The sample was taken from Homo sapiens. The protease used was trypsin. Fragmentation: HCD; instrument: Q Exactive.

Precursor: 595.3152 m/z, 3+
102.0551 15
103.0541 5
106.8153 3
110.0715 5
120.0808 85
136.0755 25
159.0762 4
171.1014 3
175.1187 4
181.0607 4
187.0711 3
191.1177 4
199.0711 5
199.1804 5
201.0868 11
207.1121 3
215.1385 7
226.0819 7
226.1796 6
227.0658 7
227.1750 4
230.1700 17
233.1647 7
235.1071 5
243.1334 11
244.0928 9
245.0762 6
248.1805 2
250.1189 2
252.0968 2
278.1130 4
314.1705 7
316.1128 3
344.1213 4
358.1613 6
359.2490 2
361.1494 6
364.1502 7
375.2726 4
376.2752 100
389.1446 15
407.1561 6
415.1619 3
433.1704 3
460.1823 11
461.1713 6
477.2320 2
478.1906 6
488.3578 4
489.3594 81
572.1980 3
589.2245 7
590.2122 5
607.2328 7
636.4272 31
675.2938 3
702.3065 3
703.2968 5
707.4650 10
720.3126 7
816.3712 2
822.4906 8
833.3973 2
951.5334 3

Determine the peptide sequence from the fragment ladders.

The neutral mass of the precursor (m/z 595.3152, 3+) is 1782.924 Da.

y series, read from the C-terminus, beginning at water plus a proton (19.018):
y1 376.2752: +357.2574 = K(+229.16)
y2 489.3594: +113.0842 = L/I
y3 636.4272: +147.0678 = F
y4 707.4650: +71.0378 = A
y5 822.4906: +115.0256 = D
y6 951.5334: +129.0428 = E
Difference between MH+ and the last y ion: 832.40 = residues left unassigned

Reading the b ions from the N-terminus, with a proton (1.007) as the start:
b2 244.0928: +243.0855 = a gap that fits D + Q, or E + N, or G + W (order open)
b3 407.1561: +163.0633 = Y
b4 478.1906: +71.0345 = A
b5 607.2328: +129.0422 = E
b6 720.3126: +113.0798 = L/I
b7 833.3973: +113.0847 = L/I

Reading, N- to C-terminus: [243.0855]YAELLEDAFLK[TMT6plex] (unresolved stretches are given as masses). Read L as L or I.

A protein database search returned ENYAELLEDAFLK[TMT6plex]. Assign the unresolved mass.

The gap of 243.0855 is EN, calculated 243.086.
Peptide mass: 1782.924 Da (calculated).

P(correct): 0.99
Annotated peaks: a1 at 102.0551, F immonium at 120.0808, Y immonium at 136.0755, internal DA-CO at 159.0762, internal DA at 187.0711, internal LL-CO at 199.1804, internal AE at 201.0868, internal YA-CO at 207.1121, internal EL-CO at 215.1385, b2-H2O at 226.0819, b2-NH3 at 227.0658, internal LL at 227.1750, intact tag at 230.1700, internal YA at 235.1071, internal EL at 243.1334, b2 at 244.0928, internal ED at 245.0762, internal NY-CO at 250.1189, internal NY at 278.1130, internal AEL at 314.1705, internal EDA at 316.1128, internal LED at 358.1613, y1-NH3 at 359.2490, internal YAE at 364.1502, y1 at 376.2752, b3-H2O at 389.1446, b3 at 407.1561, b4-H2O at 460.1823, internal YAEL at 477.2320, b4 at 478.1906, y2 at 489.3594, b5-H2O at 589.2245, b5-NH3 at 590.2122, b5 at 607.2328, y3 at 636.4272, b6-H2O at 702.3065, b6-NH3 at 703.2968, y4 at 707.4650, b6 at 720.3126, b7-NH3 at 816.3712, y5 at 822.4906, b7 at 833.3973, y6 at 951.5334